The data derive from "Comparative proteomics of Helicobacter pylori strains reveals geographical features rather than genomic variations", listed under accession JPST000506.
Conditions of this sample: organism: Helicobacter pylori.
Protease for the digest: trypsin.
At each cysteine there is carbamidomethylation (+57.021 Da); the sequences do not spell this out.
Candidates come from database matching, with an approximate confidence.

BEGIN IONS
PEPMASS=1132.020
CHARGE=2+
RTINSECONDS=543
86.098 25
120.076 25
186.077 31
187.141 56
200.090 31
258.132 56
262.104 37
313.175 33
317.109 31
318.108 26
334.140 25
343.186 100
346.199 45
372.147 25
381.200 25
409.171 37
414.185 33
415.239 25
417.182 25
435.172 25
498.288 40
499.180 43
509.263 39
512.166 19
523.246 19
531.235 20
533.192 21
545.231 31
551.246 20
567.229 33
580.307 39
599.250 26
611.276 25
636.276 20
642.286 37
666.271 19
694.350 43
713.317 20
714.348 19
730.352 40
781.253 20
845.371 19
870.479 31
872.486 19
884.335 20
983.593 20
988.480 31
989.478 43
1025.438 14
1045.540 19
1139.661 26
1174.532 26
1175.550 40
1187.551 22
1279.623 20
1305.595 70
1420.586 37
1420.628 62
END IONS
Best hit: TLQAMNELDMGAFFNAYAQK [very likely]
Modifications: none; Formula: C100H151N25O31S2; Monoisotopic mass: 2262.0449 Da; Cleavages seen: 6 of 19; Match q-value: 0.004; Protein's organism: Helicobacter pylori; Measured neutral mass: 2262.025 Da; Order not shown by the fragments: T1-Q3, A4-A12, A18-K20
Interpreted peaks: 346.199 y_3, 509.263 y_4, 580.307 y_5, 694.350 y_6, 988.480 y_8, 343.186 b_3, 258.132 y_2-NH3, 642.286 b_6-NH3, 1187.551 b_11-NH3, 187.141 a_2, 417.182 int LDMG, 86.098 Imm-L/I